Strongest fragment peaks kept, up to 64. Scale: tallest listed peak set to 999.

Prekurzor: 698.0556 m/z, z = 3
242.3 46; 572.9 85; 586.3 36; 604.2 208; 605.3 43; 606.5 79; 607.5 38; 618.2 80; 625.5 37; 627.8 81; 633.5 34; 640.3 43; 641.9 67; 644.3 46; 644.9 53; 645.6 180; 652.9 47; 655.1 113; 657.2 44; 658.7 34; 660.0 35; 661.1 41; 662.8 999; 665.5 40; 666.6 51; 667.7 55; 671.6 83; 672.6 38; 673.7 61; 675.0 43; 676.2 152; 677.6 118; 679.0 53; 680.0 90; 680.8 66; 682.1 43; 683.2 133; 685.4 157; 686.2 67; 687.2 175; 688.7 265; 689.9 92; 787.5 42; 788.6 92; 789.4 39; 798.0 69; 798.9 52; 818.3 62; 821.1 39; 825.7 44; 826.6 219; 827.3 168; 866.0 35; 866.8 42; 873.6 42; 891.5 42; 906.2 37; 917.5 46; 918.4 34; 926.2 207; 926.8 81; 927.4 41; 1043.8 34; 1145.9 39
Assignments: y15++ 826.6; y17++ 926.2; y13++ 685.4; y11++ 572.9; y12-H2O++ 627.8; b2 242.3; b15++ 866.0
Peptide matches:
1. IQAKPK(cam)PKPNQNLSEASGK (20%)
2. IQAK(cam)PKPKPNQNLSEASGK (10%)
The doubt is over which residue is modified.
Precursor neutral mass: 2091.145 Da

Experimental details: This sample is of Mus musculus origin. The proteins underwent trypsin digestion. Fragmentation: CID; instrument: LTQ Orbitrap Elite. The fragment scans are low resolution (about ±0.5 m/z).